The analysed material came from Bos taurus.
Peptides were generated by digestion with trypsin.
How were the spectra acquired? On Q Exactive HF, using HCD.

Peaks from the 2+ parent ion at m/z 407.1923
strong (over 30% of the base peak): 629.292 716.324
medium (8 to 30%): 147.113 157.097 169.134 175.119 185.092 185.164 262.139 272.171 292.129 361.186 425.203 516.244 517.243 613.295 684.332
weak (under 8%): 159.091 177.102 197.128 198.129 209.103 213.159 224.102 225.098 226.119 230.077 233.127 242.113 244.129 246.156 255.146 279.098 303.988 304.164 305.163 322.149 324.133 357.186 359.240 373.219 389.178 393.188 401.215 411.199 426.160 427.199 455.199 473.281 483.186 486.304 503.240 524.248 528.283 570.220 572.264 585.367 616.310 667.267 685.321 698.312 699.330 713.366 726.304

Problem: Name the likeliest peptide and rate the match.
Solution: PSGFYDK
Confidence: 99%

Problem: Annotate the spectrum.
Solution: 147.113 -> y1 +K, 262.139 -> y2 +D, 425.203 -> y3 +Y, 629.292 -> y5 +GF, 716.324 -> y6 +S, 185.092 -> b2 +PS, 242.113 -> b3 +G, 389.178 -> b4 +F, 667.267 -> b6 +YD, 244.129 -> y2-18, 698.312 -> y6-18, 224.102 -> b3-18, 157.097 -> a2, 361.186 -> a4, 279.098 -> int(YD), 292.129 -> int(SGF), 483.186 -> int(GFYD)

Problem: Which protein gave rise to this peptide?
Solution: NADH dehydrogenase [ubiquinone] 1 beta subcomplex subunit 5, mitochondrial (NDUFB5, Q02380), residues 59 to 65.